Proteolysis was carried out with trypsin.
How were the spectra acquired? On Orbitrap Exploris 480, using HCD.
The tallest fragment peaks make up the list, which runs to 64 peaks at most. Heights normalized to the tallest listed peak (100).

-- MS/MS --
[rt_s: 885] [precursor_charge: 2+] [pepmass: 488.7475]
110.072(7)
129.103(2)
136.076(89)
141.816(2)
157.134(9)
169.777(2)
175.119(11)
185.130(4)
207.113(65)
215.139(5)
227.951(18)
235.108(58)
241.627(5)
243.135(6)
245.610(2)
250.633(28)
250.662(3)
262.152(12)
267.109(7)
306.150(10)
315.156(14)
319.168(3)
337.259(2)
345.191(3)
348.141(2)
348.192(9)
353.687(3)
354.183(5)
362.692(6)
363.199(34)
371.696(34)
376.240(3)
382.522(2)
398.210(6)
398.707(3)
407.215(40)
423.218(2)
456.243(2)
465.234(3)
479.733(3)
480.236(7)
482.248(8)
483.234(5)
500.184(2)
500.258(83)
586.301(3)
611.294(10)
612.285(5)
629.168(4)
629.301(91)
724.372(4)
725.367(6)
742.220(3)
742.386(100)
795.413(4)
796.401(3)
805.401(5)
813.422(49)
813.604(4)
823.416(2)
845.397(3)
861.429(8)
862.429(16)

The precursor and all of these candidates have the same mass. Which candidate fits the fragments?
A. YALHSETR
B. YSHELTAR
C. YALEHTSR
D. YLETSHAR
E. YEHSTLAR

C (YALEHTSR). Matched b and y ion counts: 9 for A, 3 for B, 13 for C, 3 for D and 3 for E.

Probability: 99%
Peaks accounted for: {"immonium H": 110.072, "immonium Y": 136.076, "int(AL-CO)": 157.134, "y1": 175.119, "int(AL)": 185.130, "a2": 207.113, "int(LE-CO)": 215.139, "b2": 235.108, "y4-H2O++": 241.627, "int(LE)": 243.135, "y4++": 250.633, "y2": 262.152, "int(EH)": 267.109, "y5-H2O++": 306.150, "y5++": 315.156, "y3-H2O": 345.191, "b3": 348.192, "y6-H2O++": 362.692, "y3": 363.199, "y6++": 371.696, "y7-H2O++": 398.210, "y7++": 407.215, "p-NH3++": 480.236, "y4-H2O": 482.248, "y4-NH3": 483.234, "y4": 500.258, "y5-H2O": 611.294, "y5": 629.301, "y6-H2O": 724.372, "y6": 742.386, "y7-H2O": 795.413, "y7-NH3": 796.401, "y7": 813.422}